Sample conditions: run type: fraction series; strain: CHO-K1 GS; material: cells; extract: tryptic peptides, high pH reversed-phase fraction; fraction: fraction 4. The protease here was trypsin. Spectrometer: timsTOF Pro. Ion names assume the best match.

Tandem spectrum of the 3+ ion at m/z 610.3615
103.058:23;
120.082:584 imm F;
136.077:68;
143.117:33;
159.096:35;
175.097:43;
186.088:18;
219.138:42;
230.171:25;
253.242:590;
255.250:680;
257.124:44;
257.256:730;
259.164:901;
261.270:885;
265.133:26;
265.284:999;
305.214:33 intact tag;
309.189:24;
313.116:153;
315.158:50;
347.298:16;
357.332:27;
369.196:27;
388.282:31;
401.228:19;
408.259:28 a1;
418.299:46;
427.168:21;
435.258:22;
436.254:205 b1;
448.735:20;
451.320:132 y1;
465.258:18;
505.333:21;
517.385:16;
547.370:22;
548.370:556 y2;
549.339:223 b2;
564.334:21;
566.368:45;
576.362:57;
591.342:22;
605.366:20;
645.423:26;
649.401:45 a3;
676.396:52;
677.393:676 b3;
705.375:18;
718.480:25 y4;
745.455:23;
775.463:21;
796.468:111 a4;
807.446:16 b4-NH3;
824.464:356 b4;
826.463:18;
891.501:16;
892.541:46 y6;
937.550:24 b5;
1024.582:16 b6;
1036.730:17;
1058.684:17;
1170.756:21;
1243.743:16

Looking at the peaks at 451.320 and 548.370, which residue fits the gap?
gap=97.050; residue=proline (P); residue mass=97.053

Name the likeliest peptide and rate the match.
[+304.2071]-MLQFISSGLPK[+304.2071]
Conf.: secure